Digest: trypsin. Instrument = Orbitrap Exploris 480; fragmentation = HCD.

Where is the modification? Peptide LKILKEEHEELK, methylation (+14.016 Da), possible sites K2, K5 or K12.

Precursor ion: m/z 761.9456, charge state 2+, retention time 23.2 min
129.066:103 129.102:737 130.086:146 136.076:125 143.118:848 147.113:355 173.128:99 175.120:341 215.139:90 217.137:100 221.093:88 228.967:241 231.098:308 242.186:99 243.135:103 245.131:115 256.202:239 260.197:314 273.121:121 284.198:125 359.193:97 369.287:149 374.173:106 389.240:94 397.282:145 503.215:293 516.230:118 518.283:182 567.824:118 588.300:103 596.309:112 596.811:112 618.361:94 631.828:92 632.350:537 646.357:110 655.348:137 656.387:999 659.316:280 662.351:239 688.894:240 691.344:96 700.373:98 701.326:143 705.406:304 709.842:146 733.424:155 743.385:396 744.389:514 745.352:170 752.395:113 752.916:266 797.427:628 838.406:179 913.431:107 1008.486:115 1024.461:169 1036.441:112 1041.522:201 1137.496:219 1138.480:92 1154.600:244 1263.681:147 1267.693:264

The evidence from b2 at 256.202, y9 at 1154.600 and y10 at 1267.693 fits K2 and not K5. It is K2, and not K12, that fits y1 at 147.113, y2 at 260.197 and y10 at 1267.693. The modification is on K2: LK(me)ILKEEHEELK.

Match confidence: highly likely
Assigned peaks: 129.102 [y1-H2O], 632.350 [b10^2+], 147.113 [y1], 260.197 [y2], 705.406 [y11^2+], 1267.693 [y10], 1154.600 [y9], 688.894 [b11^2+], 256.202 [b2], 1041.522 [y8], 518.283 [y4], 369.287 [b3], 130.086 [y1-NH3], 655.348 [y5], 913.431 [y7], 242.186 [y2-H2O], 389.240 [y3]